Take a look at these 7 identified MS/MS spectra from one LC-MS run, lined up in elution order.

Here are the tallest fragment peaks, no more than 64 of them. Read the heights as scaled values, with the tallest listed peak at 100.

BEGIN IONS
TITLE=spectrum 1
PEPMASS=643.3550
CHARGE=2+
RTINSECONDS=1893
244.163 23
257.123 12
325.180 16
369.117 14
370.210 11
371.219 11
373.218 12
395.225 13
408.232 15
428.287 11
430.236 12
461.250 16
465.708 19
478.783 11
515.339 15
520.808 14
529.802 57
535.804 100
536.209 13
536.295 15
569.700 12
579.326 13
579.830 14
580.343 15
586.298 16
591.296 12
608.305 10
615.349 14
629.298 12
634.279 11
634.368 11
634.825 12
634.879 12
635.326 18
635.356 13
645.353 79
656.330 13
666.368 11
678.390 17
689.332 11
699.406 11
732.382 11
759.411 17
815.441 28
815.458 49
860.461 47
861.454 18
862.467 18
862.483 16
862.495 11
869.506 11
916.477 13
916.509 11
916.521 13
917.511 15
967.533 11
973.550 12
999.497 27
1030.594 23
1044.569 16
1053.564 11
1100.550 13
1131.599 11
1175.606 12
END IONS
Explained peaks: y4 at 515.339, y5 +Y at 678.390, y6 +H at 815.458, y6²⁺ at 408.232, y7 +T at 916.509, y9²⁺ +QL at 579.326, b3 +GAQ at 257.123, b4 +L at 370.210, b6 +TH at 608.305, b6-NH3 at 591.296, y9²⁺ M+1 at 579.830
Call: GAQLTHYNIIR
Assignment confidence: 90%
Other possibilities: -

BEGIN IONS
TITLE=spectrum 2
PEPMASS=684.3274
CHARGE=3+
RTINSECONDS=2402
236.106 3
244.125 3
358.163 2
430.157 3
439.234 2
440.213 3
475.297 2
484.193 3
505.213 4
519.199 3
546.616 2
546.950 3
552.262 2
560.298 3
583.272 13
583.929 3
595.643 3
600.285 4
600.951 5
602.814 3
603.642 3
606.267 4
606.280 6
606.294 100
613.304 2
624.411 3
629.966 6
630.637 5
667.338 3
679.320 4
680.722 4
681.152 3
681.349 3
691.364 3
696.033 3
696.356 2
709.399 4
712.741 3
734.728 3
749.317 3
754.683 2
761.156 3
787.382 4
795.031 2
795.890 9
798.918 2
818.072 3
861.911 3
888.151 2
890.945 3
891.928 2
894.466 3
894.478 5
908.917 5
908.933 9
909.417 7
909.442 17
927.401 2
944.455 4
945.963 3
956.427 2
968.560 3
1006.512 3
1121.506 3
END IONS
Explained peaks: y7²⁺ at 439.234, y9 +DE at 1121.506, y11²⁺ +VI at 667.338, y13²⁺ +QE at 795.890, y15²⁺ +PE at 908.933, y15³⁺ at 606.294, y16²⁺ +A at 944.455, y9-H2O²⁺ at 552.262, y13-NH3²⁺ at 787.382, y15²⁺ M+1 at 909.442
Call: YAPEQEVIDEC[Carbamidomethyl]EEIAKK
Assignment confidence: 90%
Other possibilities: -

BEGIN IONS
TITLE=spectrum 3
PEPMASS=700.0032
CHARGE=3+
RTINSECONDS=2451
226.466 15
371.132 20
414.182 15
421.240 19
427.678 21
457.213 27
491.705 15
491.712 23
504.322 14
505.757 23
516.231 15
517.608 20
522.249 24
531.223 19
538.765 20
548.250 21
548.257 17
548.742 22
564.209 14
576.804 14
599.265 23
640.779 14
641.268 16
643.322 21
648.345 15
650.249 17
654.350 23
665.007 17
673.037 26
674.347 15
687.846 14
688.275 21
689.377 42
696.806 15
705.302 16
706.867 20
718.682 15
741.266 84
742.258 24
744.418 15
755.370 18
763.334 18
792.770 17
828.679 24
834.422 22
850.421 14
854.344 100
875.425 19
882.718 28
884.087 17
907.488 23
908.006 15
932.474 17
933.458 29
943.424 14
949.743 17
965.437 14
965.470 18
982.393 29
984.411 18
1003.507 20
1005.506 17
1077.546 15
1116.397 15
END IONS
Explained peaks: y7 at 689.377, y9 +NE at 932.474, y10 +A at 1003.507, b6 at 741.266, b6²⁺ at 371.132, b7 +I at 854.344, b7²⁺ at 427.678, b8 +Q at 982.393, b8²⁺ at 491.705, b9²⁺ +I at 548.250, b11²⁺ +AN at 640.779, b12²⁺ +E at 705.302, y16-H2O²⁺ at 850.421, b5-NH3 at 564.209, b12-NH3²⁺ at 696.806
Call: NHEEAC[Carbamidomethyl]IQIANEIGADSVK
Assignment confidence: 90%
Other possibilities: -

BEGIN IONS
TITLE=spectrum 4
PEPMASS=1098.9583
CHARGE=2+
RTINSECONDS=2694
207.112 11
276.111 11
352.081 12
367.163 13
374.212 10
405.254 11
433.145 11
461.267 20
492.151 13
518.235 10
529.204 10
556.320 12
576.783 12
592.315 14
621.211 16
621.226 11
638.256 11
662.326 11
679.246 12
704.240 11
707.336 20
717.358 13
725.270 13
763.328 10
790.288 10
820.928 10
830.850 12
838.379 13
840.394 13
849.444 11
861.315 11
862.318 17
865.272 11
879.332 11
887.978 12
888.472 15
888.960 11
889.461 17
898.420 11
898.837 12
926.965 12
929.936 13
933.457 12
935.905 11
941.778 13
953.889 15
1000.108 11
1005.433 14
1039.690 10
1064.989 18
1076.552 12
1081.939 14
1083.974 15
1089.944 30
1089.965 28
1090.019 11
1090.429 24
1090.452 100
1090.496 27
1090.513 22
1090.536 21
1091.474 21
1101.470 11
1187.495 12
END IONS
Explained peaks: y5 at 461.267, y6 +M at 592.315, y7 +D at 707.336, y8 +M at 838.379, y11 +SDF at 1187.495, b4-NH3 at 492.151, b8-NH3 at 879.332, parent-H2O²⁺ at 1089.944, parent-NH3²⁺ at 1090.429
Call: QYGC[Carbamidomethyl]QSTANSDFMDMGLGSK
Assignment confidence: 90%
Other possibilities: -

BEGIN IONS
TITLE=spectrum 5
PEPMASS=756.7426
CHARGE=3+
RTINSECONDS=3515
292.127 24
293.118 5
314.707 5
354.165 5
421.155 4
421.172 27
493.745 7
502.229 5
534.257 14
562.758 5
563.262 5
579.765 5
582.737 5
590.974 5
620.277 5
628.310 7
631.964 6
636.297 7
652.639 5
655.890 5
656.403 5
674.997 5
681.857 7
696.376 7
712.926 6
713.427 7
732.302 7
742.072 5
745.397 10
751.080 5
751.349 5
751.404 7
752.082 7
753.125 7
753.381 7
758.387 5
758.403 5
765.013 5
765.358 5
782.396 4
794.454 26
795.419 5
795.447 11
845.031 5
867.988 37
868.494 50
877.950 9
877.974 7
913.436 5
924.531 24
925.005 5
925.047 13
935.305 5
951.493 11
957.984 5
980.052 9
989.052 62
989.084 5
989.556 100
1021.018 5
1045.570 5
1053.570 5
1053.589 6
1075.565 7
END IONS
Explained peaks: y12²⁺ at 712.926, y13²⁺ +Y at 794.454, y14²⁺ +F at 867.988, y15²⁺ +I at 924.531, y16²⁺ +E at 989.052, b2 +YQ at 292.127, b3 +E at 421.172, b4 +I at 534.257, y16-H2O²⁺ at 980.052, y12²⁺ M+1 at 713.427, y14²⁺ M+1 at 868.494, y16²⁺ M+1 at 989.556
Call: YQEIFYNQGILRPSLIWK
Assignment confidence: 90%
Other possibilities: -

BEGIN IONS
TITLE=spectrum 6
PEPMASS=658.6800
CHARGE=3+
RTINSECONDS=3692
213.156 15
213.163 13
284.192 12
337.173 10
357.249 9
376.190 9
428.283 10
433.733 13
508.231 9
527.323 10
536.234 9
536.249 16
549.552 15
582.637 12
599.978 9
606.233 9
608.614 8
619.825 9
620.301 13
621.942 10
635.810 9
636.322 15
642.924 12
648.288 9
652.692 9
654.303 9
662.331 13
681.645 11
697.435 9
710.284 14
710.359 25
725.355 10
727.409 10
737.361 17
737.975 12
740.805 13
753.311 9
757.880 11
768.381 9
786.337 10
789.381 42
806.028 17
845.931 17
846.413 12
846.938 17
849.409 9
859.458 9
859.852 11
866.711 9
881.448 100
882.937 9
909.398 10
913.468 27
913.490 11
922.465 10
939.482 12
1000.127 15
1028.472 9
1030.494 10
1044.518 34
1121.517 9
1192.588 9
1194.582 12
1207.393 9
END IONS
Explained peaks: y8 at 913.468, y9 +M at 1044.518, y12²⁺ +LDF at 710.359, y14²⁺ +SA at 789.381, y15²⁺ +L at 845.931, y16²⁺ +A at 881.448, b2 +VL at 213.163, b3 +A at 284.192, y13-NH3²⁺ at 737.361, parent-H2O³⁺ at 652.692, internal LDF at 376.190
Call: VLALSALDFMTNSDLVHK
Assignment confidence: 90%
Other possibilities: -

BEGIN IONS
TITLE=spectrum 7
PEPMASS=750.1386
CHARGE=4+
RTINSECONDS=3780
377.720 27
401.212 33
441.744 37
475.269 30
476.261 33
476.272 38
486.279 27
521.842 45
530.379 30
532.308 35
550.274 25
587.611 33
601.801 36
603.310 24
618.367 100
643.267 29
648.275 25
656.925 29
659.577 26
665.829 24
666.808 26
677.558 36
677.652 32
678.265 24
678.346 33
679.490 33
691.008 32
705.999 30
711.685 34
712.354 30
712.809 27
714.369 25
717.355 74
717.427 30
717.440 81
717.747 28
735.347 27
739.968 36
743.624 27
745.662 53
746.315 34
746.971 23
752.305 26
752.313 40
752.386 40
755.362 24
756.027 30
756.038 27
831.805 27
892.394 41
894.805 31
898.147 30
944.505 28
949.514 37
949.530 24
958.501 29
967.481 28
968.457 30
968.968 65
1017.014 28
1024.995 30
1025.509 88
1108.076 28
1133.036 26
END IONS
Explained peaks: y6 at 618.367, y7 +V at 717.427, y9 +TM at 949.514, y9²⁺ at 475.269, b7²⁺ at 401.212, b14³⁺ at 550.274, b17²⁺ +EGT at 968.457, b18²⁺ +I at 1024.995, b19³⁺ +T at 717.355, b8-H2O²⁺ at 441.744
Call: GERFPLTVADYNREEGTITMVVMAIGK
Assignment confidence: 90%
Other possibilities: -

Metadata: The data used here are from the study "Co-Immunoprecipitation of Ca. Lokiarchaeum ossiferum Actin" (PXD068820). Sample species: Candidatus Lokiarchaeum ossiferum. For digestion, trypsin was used. The instrument in this experiment was timsTOF HT.